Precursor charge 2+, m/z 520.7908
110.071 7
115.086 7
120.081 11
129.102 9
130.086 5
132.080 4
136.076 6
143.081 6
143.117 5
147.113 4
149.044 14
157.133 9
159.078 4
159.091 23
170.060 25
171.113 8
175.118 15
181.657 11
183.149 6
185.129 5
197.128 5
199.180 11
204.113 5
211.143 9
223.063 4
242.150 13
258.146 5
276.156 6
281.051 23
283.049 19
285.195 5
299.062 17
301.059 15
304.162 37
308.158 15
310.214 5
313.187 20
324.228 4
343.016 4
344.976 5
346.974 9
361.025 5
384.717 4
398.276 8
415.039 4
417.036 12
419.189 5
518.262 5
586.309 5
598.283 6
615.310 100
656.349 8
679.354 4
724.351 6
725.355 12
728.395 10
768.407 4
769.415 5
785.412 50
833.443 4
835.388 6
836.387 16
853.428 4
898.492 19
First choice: AALGLPVDER, 99%
Chemical formula: C45H77N13O15
Error: +0.8 ppm
Bonds covered: 8 of 9
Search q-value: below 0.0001
Protein: D-inositol 3-phosphate glycosyltransferase (mshA, P9WMY7)
Measured neutral mass: 1039.567 Da
Peak annotations: 115.086 -> a2, 143.081 -> b2, 143.117 -> LG-CO internal, 157.133 -> AL-CO internal, 171.113 -> LG internal, 175.118 -> y1, 183.149 -> LP-CO internal, 185.129 -> AL internal, 197.128 -> PV internal, 211.143 -> LP internal, 242.150 -> ALG internal, 304.162 -> y2, 308.158 -> y5++, 310.214 -> LPV internal, 313.187 -> b4, 419.189 -> y3, 518.262 -> y4, 598.283 -> y5-NH3, 615.310 -> y5, 728.395 -> y6, 785.412 -> y7, 898.492 -> y8

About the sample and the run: Taxonomy: Mycobacterium tuberculosis H37Rv. Peptides were produced with trypsin as the protease. Instrument: Orbitrap Eclipse.